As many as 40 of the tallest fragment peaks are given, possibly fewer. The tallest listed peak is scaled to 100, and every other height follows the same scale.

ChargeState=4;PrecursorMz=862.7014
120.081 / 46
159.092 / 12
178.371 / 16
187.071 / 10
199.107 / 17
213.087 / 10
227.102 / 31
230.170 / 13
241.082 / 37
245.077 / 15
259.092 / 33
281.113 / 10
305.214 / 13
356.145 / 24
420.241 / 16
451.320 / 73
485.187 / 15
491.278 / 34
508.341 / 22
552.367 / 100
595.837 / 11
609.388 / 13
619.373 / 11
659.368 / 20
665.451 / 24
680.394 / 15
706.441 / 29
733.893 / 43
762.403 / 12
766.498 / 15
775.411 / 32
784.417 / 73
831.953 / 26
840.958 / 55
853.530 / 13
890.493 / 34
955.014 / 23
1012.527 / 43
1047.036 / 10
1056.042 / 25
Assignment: (+304.21)-SLDRVESVFETLVEDSPEEESTLTK(+304.21)
Confidence: 0.99
Mods: a TMTpro tag on the N-terminus and a TMTpro tag on K25
Calculated monoisotopic mass: 3446.7801 Da
Mass error: -1.1 ppm
Explained intensity: 77%
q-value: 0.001
Protein match: Hypoxia up-regulated protein 1 (Hyou1, Q9JKR6)
Observed mass: 3446.776 Da
Termini: one end was not made by the enzyme
Assigned peaks:
552.37  y2
784.42  b11++
451.32  y1
840.96  b12++
120.08  imm(F)
1012.53  b15++
733.89  b10++
241.08  int(EE-H2O)
890.49  b13++
259.09  int(EE)
775.41  b11-H2O++
227.10  int(PE)
831.95  b12-H2O++
1056.04  b16++
356.15  int(PEE)
665.45  y3
955.01  b14++
199.11  int(PE-CO)
485.19  int(PEEE)
245.08  int(ED)
766.50  y4
853.53  y5
305.21  whole tag
595.84  b8++
1047.04  b16-H2O++

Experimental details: Sample source (organism): Mus musculus. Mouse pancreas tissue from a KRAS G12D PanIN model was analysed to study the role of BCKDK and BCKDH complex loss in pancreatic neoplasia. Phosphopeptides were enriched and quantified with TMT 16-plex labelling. Peptides were generated by digestion with trypsin. Spectra were acquired by HCD fragmentation; the instrument was Orbitrap Fusion Lumos.